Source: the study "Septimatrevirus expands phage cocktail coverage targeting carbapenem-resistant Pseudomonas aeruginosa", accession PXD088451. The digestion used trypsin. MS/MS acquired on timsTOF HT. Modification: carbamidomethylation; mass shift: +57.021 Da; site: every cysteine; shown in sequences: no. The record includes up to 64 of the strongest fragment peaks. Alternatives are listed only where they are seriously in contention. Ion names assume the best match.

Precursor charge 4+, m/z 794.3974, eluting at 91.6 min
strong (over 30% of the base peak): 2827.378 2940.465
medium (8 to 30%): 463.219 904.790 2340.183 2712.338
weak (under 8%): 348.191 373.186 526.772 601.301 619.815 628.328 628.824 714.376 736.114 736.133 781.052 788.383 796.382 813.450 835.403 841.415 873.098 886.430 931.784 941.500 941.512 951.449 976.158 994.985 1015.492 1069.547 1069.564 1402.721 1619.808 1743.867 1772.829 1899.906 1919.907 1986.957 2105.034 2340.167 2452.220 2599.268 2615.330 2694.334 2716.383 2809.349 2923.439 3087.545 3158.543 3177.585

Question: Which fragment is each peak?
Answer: y5 601.301; y6 714.376; y7 813.450; y8 941.500; y9 1069.564; y10++ 628.328; y11 1402.721; y16 1986.957; y19 2340.167; y21 2615.330; y22 2712.338; y22+++ 904.790; y23 2827.378; y24 2940.465; y25 3087.545; b3 348.191; b4 463.219; b7 835.403; b15 1772.829; b16 1919.907; y9-NH3++ 526.772; y10-NH3++ 619.815; y14-NH3 1743.867; y22-H2O 2694.334; y23-H2O 2809.349; y24-NH3 2923.439; b16-H2O++ 951.449; internal PFQ 373.186; y10++ isotope 628.824

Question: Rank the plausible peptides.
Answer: SFLDPFQPQKPEETQFWQQVLDTTHK
Conf.: very strong, 99%